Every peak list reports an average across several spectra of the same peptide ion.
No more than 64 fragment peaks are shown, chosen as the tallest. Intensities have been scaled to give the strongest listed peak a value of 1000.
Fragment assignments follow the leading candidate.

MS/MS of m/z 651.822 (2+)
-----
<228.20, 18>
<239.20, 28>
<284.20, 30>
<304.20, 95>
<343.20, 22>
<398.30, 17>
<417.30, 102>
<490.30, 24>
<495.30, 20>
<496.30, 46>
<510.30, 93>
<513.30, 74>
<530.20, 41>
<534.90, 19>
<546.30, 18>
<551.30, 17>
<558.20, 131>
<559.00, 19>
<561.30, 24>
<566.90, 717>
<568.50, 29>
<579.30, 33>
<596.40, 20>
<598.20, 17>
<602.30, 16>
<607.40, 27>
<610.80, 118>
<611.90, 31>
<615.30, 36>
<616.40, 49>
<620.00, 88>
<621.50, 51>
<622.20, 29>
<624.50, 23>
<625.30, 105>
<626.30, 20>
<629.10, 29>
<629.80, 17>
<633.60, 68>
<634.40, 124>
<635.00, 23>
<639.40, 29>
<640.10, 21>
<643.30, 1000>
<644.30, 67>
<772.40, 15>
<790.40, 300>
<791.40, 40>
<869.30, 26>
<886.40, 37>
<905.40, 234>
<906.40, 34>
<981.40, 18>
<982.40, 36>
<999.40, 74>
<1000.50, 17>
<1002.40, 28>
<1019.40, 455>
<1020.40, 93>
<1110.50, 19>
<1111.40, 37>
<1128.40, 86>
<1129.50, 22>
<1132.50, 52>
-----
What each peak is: 643.30 is y5 | 566.90 is y9²⁺ | 1019.40 is y8 | 790.40 is y6 | 905.40 is y7 | 558.20 is y9-H2O²⁺ or y9-NH3²⁺ | 625.30 is y5-H2O | 417.30 is y3 | 304.20 is y2 | 510.30 is y8²⁺ | 1020.40 is y8 M+1 | 1128.40 is b10 | 999.40 is b9 | 513.30 is b5 | 644.30 is y5 M+1 | 1132.50 is y9 | 496.30 is b5-NH3 | 791.40 is y6 M+1 | 1111.40 is b10-NH3 | 886.40 is b8 | 982.40 is b9-NH3 | 906.40 is y7 M+1 | 284.20 is b3 | 1002.40 is y8-NH3 | 869.30 is b8-NH3 | 1129.50 is b10 M+1 | 1110.50 is b10-H2O | 546.30 is y4 | 1000.50 is b9 M+1 | 772.40 is y6-H2O
Suggested sequence: GIINDM(+15.99)PELER, almost certain
Protein match: Large ribosomal subunit protein uL10 (rpp0, O74864) | Location: 65-75 | Organism: Schizosaccharomyces pombe

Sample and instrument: This one is from Schizosaccharomyces pombe. Fragmentation was done with CID. Fragment tolerance: 0.5 m/z.